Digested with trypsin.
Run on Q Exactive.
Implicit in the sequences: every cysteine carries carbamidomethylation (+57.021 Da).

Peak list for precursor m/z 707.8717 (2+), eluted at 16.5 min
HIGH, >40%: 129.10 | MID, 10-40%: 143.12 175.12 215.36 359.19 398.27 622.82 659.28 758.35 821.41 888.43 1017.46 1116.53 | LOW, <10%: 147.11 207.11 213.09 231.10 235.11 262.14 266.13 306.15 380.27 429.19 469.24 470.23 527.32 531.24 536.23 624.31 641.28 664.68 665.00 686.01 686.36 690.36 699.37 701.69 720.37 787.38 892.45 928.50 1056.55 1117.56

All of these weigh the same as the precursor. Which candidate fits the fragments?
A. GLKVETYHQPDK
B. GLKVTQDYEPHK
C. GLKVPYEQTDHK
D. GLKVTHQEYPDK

A, namely GLKVETYHQPDK. Matching the b and y ions to the spectrum gives 13 for A, 5 for B, 5 for C and 8 for D.

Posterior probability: 99%
Identified fragments: {"y1-H2O": 129.10, "a2": 143.12, "y1": 147.11, "int(PD)": 213.09, "int(ET)": 231.10, "y2": 262.14, "int(HQ)": 266.13, "y3": 359.19, "b4-H2O": 380.27, "b4": 398.27, "int(YHQ)": 429.19, "y4-H2O": 469.24, "y4-NH3": 470.23, "b5": 527.32, "y10 2+": 622.82, "y5": 624.31, "p-NH3 2+": 699.37, "y6": 787.38, "y7": 888.43, "b8": 928.50, "y8": 1017.46, "b9": 1056.55, "y9": 1116.53}
Looks chimeric with: AYAAM[+15.9949]ATSASTGAAR, charge 2, m/z 708.33; its peaks: y1 175.12, b2 235.11, b3 306.15, y8 720.37, y9 821.41, y10 892.45